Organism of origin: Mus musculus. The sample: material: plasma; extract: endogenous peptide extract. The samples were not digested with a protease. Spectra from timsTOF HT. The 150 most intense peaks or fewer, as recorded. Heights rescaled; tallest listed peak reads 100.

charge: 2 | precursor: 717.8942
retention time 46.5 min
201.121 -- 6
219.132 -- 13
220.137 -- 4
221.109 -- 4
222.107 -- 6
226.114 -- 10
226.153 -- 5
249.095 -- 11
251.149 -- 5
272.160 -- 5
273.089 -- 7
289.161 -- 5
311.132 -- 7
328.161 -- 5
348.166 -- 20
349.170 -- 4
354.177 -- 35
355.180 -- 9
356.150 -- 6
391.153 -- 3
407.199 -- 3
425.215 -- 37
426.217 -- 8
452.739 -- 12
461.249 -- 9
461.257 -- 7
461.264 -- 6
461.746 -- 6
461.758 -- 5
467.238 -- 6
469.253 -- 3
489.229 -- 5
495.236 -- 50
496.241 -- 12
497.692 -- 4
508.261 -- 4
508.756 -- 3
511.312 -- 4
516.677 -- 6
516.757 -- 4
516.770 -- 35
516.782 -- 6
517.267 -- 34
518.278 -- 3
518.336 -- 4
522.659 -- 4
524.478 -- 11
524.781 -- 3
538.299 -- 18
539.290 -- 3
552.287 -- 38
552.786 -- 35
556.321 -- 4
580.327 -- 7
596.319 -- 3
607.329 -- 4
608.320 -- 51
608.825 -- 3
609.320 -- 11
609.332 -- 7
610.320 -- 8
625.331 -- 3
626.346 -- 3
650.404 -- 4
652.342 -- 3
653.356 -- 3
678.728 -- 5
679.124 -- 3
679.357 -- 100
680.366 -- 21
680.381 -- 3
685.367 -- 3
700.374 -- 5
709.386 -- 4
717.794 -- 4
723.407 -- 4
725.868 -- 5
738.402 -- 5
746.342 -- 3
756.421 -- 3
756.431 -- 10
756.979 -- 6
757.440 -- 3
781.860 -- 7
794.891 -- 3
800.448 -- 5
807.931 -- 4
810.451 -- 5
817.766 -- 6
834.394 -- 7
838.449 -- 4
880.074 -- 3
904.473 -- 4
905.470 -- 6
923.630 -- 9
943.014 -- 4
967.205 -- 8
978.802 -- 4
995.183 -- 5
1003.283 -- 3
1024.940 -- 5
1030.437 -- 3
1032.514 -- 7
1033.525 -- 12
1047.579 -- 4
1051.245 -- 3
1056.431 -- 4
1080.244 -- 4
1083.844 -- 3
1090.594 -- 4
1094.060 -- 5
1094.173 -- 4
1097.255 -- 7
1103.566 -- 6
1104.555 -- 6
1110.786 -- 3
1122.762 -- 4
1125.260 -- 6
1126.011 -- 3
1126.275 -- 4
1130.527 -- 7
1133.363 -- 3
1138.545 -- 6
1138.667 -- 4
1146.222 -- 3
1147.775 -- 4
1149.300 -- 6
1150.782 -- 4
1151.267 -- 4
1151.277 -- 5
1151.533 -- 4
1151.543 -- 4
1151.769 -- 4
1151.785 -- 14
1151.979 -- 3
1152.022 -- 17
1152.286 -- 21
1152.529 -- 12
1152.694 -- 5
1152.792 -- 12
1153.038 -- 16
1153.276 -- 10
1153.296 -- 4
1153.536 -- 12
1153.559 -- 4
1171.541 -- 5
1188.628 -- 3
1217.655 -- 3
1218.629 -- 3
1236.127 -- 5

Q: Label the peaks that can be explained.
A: 201.12 y_2-18, 219.13 y_2, 220.14 y_2+i, 249.10 b_2, 272.16 internal ALS, 328.16 internal QQA, 348.17 b_3, 349.17 b_3+i, 354.18 internal PQQ, 355.18 internal PQQ+i, 425.22 internal APQQ, 426.22 internal APQQ+i, 452.74 b_8(2+), 467.24 a_4, 495.24 b_4, 496.24 b_4+i, 508.26 b_9-17(2+), 516.77 b_9(2+), 517.27 b_9(2+)+i, 538.30 internal PQQAL, 552.29 b_10(2+), 552.79 b_10(2+)+i, 580.33 a_5, 608.32 b_5, 609.32 b_5+i, 610.32 b_5+2i, 625.33 internal PQQALS, 652.34 b_12(2+), 679.36 b_6, 680.37 b_6+i, 709.39 prec-17(2+), 738.40 y_7-18, 756.43 y_7, 757.44 y_7+i, 810.45 y_8-17, 904.47 b_8, 1032.51 b_9, 1103.57 b_10

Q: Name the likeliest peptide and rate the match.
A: {"[Gln->pyro-Glu]-QHVFLAPQQALSL": "99%"}